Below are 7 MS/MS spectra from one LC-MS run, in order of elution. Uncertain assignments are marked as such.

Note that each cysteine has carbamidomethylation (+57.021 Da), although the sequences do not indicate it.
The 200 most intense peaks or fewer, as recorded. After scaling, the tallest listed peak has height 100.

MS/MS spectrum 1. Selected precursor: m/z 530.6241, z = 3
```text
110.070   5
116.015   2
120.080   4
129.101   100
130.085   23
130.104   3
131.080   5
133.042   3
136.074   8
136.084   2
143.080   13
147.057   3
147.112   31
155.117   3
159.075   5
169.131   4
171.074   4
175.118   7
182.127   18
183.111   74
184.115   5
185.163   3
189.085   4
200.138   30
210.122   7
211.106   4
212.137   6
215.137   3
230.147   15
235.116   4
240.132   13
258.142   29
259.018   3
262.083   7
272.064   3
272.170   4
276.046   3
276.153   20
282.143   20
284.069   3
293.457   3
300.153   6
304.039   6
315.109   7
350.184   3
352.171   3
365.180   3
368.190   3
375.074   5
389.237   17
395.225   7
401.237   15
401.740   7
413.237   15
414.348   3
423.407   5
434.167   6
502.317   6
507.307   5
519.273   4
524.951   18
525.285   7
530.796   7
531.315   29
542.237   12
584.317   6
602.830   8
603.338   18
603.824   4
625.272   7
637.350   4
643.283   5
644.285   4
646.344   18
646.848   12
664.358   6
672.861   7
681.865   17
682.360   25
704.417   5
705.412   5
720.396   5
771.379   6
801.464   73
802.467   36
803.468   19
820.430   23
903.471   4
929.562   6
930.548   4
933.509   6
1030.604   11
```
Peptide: none found

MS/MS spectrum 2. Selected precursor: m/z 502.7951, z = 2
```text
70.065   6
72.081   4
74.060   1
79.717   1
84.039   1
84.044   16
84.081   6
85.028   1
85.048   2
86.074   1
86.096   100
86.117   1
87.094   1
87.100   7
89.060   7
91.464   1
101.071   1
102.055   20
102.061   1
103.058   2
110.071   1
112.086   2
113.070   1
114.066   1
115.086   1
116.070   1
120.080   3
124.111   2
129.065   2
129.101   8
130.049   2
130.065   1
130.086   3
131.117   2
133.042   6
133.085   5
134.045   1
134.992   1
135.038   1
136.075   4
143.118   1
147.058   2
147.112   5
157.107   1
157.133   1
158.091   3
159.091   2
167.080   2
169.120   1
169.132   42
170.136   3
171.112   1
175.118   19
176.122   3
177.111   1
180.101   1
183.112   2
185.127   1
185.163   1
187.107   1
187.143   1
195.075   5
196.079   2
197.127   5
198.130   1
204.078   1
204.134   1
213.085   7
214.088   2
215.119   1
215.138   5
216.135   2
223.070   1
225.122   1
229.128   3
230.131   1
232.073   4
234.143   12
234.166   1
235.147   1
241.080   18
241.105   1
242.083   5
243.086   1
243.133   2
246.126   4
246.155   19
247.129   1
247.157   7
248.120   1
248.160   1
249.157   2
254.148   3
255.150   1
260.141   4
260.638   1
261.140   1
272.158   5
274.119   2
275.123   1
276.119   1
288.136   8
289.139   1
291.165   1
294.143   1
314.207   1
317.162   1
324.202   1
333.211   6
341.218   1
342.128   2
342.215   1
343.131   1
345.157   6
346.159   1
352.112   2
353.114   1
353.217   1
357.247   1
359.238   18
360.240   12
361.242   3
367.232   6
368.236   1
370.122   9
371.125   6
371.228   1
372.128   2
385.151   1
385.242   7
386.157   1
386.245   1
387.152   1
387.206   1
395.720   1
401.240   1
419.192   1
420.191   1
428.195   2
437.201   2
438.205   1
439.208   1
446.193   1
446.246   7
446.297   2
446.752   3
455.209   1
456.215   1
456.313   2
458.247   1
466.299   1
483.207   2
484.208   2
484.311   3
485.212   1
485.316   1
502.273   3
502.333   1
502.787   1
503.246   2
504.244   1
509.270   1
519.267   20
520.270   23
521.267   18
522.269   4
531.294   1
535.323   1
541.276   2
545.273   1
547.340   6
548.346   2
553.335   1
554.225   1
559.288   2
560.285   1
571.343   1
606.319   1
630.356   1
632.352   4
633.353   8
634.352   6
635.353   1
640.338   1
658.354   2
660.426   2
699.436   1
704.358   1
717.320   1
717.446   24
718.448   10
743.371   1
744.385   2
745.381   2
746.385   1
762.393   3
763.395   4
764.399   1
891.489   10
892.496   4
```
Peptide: no peptide assigned

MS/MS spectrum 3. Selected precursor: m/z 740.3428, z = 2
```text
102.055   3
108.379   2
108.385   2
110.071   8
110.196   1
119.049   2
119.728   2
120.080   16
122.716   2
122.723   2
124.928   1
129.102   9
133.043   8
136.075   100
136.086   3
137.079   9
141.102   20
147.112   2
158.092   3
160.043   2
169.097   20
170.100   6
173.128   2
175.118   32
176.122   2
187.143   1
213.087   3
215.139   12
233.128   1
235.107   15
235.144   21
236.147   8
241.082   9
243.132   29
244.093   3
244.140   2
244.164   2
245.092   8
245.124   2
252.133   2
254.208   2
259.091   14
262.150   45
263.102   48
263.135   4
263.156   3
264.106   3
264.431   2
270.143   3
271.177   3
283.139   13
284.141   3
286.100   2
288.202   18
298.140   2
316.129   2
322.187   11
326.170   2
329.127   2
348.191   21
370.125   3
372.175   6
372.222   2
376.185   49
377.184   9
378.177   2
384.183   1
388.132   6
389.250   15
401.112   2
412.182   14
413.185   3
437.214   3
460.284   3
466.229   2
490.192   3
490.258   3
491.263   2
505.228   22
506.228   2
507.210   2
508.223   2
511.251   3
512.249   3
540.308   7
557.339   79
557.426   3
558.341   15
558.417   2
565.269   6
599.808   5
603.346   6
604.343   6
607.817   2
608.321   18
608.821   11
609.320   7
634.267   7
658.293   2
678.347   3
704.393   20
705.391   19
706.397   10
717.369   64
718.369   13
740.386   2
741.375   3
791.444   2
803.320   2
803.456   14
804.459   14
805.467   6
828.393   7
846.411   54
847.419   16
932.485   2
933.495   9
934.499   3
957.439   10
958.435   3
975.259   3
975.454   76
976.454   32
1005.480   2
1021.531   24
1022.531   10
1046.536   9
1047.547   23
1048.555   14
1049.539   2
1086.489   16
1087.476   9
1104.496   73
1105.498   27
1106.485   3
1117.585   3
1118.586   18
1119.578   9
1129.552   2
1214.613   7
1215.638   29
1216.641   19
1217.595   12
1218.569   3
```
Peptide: [Formyl]-AYLEEECPATLR
Probability: 0.90
Theoretical neutral mass: 1478.6711 Da
Precursor error: -0.1 ppm
Intensity explained: 62%
Peaks accounted for:
102.055 immonium E
133.043 immonium C(cam)
136.075 immonium Y
137.079 immonium Y iso1
141.102 internal PA-28
158.092 y1-17
169.097 internal PA
170.100 internal PA iso1
175.118 y1
176.122 y1 iso1
187.143 internal TL-28
215.139 internal TL
235.107 a2
241.082 internal EE-18
243.132 internal LE
245.092 b2-18
252.133 internal PAT-18
259.091 internal EE
263.102 b2
264.106 b2 iso1
270.143 internal PAT
271.177 y2-17
288.202 y2
329.127 internal CPA
348.191 a3
370.125 internal EEE-18
372.175 internal LEE
372.222 y3-17
376.185 b3
388.132 internal EEE
389.250 y3
460.284 y4
505.228 b4
506.228 b4 iso1
540.308 y5-17
557.339 y5
558.341 y5 iso1
634.267 b5
717.369 y6
718.369 y6 iso1
828.393 y7-18
846.411 y7
847.419 y7 iso1
957.439 y8-18
958.435 y8-18 iso1
975.454 y8
976.454 y8 iso1
1086.489 y9-18
1087.476 y9-17
1104.496 y9
1105.498 y9 iso1

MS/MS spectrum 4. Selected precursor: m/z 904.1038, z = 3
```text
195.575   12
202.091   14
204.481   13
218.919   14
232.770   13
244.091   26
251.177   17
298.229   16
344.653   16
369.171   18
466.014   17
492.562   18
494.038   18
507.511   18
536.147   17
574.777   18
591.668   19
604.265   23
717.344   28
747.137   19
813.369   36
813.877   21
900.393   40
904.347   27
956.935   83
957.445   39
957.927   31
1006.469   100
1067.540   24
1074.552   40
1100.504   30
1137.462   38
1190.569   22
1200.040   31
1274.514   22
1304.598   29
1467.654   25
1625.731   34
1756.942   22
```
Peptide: no peptide assigned

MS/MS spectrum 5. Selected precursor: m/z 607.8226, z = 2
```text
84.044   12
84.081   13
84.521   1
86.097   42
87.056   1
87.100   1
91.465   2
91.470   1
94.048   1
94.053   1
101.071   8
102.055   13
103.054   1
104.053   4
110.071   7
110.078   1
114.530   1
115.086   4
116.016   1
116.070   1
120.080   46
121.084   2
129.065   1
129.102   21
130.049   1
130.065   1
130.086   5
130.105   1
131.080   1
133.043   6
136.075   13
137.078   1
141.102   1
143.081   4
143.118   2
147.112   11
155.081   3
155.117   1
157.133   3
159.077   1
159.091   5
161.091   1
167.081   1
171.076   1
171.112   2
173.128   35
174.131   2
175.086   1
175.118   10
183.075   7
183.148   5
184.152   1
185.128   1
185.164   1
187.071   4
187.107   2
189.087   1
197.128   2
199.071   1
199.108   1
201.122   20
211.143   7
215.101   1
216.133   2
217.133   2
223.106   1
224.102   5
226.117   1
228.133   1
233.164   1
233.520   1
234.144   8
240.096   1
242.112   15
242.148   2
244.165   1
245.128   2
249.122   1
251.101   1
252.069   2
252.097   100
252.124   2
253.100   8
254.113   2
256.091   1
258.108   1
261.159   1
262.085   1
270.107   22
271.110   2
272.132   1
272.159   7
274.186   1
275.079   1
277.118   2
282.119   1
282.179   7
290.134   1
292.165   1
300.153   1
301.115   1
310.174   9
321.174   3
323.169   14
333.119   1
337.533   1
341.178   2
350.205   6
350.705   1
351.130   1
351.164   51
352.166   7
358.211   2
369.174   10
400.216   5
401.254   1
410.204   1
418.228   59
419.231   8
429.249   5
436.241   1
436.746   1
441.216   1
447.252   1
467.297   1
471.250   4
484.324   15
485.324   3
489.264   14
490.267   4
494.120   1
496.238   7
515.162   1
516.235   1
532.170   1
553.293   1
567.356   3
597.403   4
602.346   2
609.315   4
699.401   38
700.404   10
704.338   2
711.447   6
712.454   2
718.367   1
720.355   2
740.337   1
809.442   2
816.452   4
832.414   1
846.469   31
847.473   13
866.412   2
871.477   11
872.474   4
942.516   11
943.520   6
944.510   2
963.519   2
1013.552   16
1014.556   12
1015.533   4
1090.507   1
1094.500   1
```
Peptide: [Formyl]-GPSVFPLAPSSK
Probability: 0.90
Theoretical neutral mass: 1213.6343 Da
Precursor error: -3.0 ppm
Intensity explained: 61%
Peaks accounted for:
84.081 immonium K-17
86.097 immonium L/I
87.100 immonium L/I iso1
120.080 immonium F
121.084 immonium F iso1
129.102 y1-18
130.086 y1-17
147.112 y1
155.081 a2
157.133 internal LA-28
183.075 b2
183.148 internal PL-28
184.152 internal PL-28 iso1
185.128 internal LA
187.107 internal SV
211.143 internal PL
216.133 y2-18
217.133 internal FP-28
234.144 y2
242.112 a3
245.128 internal FP
252.097 b3-18
253.100 b3-18 iso1
270.107 b3
271.110 b3 iso1
282.179 internal PLA
321.174 y3
341.178 a4
350.205 y7^2+
350.705 y7^2+ iso1
351.164 b4-18
352.166 b4-18 iso1
358.211 internal FPL
369.174 b4
400.216 y4-18
418.228 y4
419.231 y4 iso1
429.249 internal FPLA
471.250 y5-18
489.264 y5
490.267 y5 iso1
553.293 internal PLAPSS
602.346 y6
699.401 y7
700.404 y7 iso1
846.469 y8
847.473 y8 iso1
1015.533 y10-17

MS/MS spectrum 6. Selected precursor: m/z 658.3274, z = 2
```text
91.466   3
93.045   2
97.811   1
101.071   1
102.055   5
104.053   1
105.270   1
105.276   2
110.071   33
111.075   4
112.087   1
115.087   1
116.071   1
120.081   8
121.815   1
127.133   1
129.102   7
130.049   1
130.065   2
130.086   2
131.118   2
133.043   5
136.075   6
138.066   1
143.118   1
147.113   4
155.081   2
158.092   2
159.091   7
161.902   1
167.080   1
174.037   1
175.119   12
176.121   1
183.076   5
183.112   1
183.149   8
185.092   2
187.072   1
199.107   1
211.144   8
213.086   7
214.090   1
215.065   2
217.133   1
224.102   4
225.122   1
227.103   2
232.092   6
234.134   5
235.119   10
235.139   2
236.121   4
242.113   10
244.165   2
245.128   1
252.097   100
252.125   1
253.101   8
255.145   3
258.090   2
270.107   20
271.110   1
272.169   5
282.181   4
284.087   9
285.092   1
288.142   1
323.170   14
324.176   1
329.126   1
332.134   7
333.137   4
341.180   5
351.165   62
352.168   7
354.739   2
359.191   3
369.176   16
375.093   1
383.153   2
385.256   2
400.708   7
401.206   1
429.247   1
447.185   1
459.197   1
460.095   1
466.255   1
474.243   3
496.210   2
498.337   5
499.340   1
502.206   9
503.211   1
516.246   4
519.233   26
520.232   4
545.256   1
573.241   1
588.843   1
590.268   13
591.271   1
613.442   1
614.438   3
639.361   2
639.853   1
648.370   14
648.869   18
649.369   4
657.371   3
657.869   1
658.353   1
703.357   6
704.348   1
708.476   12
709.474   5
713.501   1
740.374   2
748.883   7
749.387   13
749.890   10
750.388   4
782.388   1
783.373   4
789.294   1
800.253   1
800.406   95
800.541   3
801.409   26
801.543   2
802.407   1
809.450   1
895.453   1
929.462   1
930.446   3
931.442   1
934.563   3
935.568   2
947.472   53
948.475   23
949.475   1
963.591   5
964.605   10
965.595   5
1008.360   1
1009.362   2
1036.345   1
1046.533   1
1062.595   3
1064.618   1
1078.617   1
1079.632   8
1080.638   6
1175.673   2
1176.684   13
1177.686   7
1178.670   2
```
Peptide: [Formyl]-GPSVFPLAPCSR
Probability: 0.85
Theoretical neutral mass: 1314.6391 Da
Precursor error: +0.9 ppm
Intensity explained: 59%
Peaks accounted for:
112.087 immonium R-17
120.081 immonium F
133.043 immonium C(cam)
155.081 a2
158.092 y1-17
167.080 internal PS-18
175.119 y1
176.121 y1 iso1
183.076 b2
183.149 internal PL-28
185.092 internal PS
211.144 internal PL
242.113 a3
245.128 y2-17
252.097 b3-18
253.101 b3-18 iso1
258.090 internal PC
270.107 b3
271.110 b3 iso1
282.181 internal PLA
329.126 internal APC
341.180 a4
351.165 b4-18
352.168 b4-18 iso1
369.176 b4
400.708 y7^2+
401.206 y7^2+ iso1
429.247 internal FPLA
474.243 y8^2+
502.206 y4-17
503.211 y4-17 iso1
516.246 b5
519.233 y4
520.232 y4 iso1
573.241 y5-17
590.268 y5
591.271 y5 iso1
703.357 y6
782.388 y7-18
783.373 y7-17
800.406 y7
801.409 y7 iso1
802.407 y7 iso2
929.462 y8-18
930.446 y8-17
931.442 y8-17 iso1
947.472 y8
948.475 y8 iso1
949.475 y8 iso2
1046.533 y9

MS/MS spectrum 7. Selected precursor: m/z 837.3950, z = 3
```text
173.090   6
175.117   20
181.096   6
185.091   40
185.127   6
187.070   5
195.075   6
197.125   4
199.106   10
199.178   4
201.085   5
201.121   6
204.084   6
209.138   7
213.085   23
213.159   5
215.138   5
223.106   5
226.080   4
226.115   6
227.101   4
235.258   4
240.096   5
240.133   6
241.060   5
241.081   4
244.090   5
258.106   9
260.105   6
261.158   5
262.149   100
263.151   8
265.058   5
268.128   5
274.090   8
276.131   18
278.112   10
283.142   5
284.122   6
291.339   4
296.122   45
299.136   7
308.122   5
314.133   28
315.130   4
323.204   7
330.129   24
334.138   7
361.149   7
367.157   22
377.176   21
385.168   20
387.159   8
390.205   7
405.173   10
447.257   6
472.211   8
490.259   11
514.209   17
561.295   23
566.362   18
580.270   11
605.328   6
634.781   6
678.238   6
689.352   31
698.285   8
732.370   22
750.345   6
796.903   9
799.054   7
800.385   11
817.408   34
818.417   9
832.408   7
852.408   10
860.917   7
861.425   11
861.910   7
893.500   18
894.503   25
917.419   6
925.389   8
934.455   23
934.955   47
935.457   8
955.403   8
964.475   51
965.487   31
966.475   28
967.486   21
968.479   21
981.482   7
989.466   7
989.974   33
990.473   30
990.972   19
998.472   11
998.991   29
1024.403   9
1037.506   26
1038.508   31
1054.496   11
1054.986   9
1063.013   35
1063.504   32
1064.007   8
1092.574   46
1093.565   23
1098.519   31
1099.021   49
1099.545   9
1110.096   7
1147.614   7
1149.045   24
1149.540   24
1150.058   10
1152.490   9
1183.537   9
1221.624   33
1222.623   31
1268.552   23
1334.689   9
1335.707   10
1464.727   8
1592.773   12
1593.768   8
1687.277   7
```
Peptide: DPTAEQFQEELEKFQQAIDSR with an M+1 precursor
Probability: 0.85
Theoretical neutral mass: 2508.1769 Da
Intensity explained: 60%
Peaks accounted for:
173.090 internal TA
175.117 y1
181.096 internal PT-18
185.091 a2
185.127 internal AI
195.075 b2-18
199.106 internal PT
201.085 internal AE
213.085 b2
240.096 internal EQ-18
258.106 internal EQ
262.149 y2
263.151 y2 iso1
276.131 internal QF
296.122 b3-18
314.133 b3
367.157 b4-18
377.176 y3
385.168 b4
405.173 internal EQF
490.259 y4
514.209 b5
561.295 y5
689.352 y6
732.370 y12^2+
796.903 y13^2+
800.385 y7-17
817.408 y7
818.417 y7 iso1
852.408 y14-17^2+
860.917 y14^2+
861.425 y14^2+ iso1
934.455 y15^2+
934.955 y15^2+ iso1
935.457 y15^2+ iso2
964.475 y8
989.466 y16-18^2+
989.974 y16-17^2+
990.473 y16-17^2+ iso1
990.972 y16-17^2+ iso2
998.472 y16^2+
1054.496 y17-17^2+
1063.013 y17^2+
1092.574 y9
1098.519 y18^2+
1099.021 y18^2+ iso1
1149.045 y19^2+
1149.540 y19^2+ iso1
1221.624 y10
1222.623 y10 iso1
1334.689 y11
1592.773 y13
1593.768 y13 iso1

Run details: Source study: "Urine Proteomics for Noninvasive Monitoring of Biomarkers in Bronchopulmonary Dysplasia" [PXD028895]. The origin of the sample is Homo sapiens. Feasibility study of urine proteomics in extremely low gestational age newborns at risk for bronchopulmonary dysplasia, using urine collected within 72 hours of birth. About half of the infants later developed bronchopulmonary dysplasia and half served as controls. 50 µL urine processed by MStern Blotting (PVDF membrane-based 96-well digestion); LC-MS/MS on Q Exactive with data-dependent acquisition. Experimental condition: material: urine; time: within 72 hours of birth; extract: MStern Blotting tryptic digest. Protease for the digest: trypsin. The instrument was Q Exactive, and the fragmentation method was HCD.